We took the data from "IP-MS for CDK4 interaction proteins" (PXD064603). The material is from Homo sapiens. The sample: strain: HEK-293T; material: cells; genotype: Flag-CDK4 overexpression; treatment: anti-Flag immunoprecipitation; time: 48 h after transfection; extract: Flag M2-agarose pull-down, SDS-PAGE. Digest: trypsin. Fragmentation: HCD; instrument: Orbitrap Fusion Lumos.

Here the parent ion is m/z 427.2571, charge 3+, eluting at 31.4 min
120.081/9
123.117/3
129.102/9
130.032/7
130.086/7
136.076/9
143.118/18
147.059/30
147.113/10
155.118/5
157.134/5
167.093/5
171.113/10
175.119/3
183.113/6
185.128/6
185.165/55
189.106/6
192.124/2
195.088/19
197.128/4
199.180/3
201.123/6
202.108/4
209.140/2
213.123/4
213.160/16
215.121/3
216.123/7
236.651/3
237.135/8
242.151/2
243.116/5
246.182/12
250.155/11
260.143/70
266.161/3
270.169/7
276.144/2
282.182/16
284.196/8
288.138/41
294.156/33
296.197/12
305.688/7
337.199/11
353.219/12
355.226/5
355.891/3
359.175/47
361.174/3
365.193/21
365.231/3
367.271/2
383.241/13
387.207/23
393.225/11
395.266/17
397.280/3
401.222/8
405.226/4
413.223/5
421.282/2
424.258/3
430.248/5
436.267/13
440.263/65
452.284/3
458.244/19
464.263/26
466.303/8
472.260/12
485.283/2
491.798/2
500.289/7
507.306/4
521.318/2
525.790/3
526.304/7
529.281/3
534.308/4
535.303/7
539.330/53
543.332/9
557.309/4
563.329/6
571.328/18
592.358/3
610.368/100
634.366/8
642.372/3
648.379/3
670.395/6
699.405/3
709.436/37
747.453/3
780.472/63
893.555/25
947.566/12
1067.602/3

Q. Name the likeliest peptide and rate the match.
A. VLC[Propionamide]LAVAVGHVK
Probability: 90%

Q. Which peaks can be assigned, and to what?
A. 147.11 y1+, 246.18 y2+, 383.24 y3+, 192.12 y3++, 440.26 y4+, 539.33 y5+, 270.17 y5++, 610.37 y6+, 305.69 y6++, 709.44 y7+, 355.23 y7++, 780.47 y8+, 893.56 y9+, 1067.60 y10+, 534.31 y10++, 213.16 b2+, 387.21 b3+, 500.29 b4+, 571.33 b5+, 670.40 b6+, 129.10 y1-H2O+, 130.09 y1-NH3+, 365.23 y3-H2O+, 525.79 y10-NH3++, 185.17 a2+, 543.33 a5+, 143.12 int(AV-CO), 157.13 int(LA-CO), 167.09 int(GH-CO), 171.11 int(AV), 185.13 int(LA), 195.09 int(GH), 209.14 int(HV-CO), 237.14 int(HV), 242.15 int(AVA), 260.14 int(LC[Propionamide]-CO), 284.20 int(LAV), 288.14 int(LC[Propionamide]), 294.16 int(VGH), 359.18 int(C[Propionamide]LA), 365.19 int(AVGH), 393.23 int(VGHV), 401.22 int(LC[Propionamide]L), 458.24 int(C[Propionamide]LAV), 472.26 int(LC[Propionamide]LA)

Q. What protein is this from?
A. Large ribosomal subunit protein uL1 (RPL10A, P62906), residues 162 to 173.

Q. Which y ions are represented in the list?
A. y1, y2, y3, y4, y5, y6, y7, y8, y9 and y10.